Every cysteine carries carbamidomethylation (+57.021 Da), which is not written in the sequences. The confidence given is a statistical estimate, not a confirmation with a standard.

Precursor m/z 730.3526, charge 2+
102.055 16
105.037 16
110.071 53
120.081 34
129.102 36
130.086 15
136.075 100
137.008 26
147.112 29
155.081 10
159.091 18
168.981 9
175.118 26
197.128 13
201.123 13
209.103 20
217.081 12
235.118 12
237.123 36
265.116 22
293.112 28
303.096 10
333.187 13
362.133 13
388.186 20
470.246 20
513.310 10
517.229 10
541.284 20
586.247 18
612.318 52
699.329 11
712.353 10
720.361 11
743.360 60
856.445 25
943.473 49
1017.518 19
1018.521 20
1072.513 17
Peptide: [Gln->pyro-Glu]-QLYESLMAAHASR (99%)
Calculated monoisotopic mass: 1458.6925 Da
Backbone bonds with an ion: 9 of 12
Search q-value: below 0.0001
Order taken from the database: Q1-Y3, A11-S12
Fragment annotation: 175.118 y1 +R, 333.187 y3 +AS, 470.246 y4 +H, 541.284 y5 +A, 612.318 y6 +A, 743.360 y7 +M, 856.445 y8 +L, 943.473 y9 +S, 1072.513 y10 +E, 388.186 b3 +[Gln->pyro-Glu]-QLY, 517.229 b4 +E, 586.247 b5-18, 699.329 b6-18, 197.128 a2, 201.123 internal SL, 209.103 internal AH, 217.081 internal ES, 265.116 internal YE-28, 293.112 internal YE, 102.055 Imm-E, 110.071 Imm-H, 136.075 Imm-Y

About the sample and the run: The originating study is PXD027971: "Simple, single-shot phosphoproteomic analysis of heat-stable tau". Species in the dataset: Macaca mulatta and Rattus norvegicus. The sample: material: dorsolateral prefrontal cortex; time: 15.5 years of age; age group: young; extract: heat-stable fraction, total lysate (unenriched). Enzymatic digestion was performed using trypsin. The mass spectrometer used for acquisition was Q Exactive.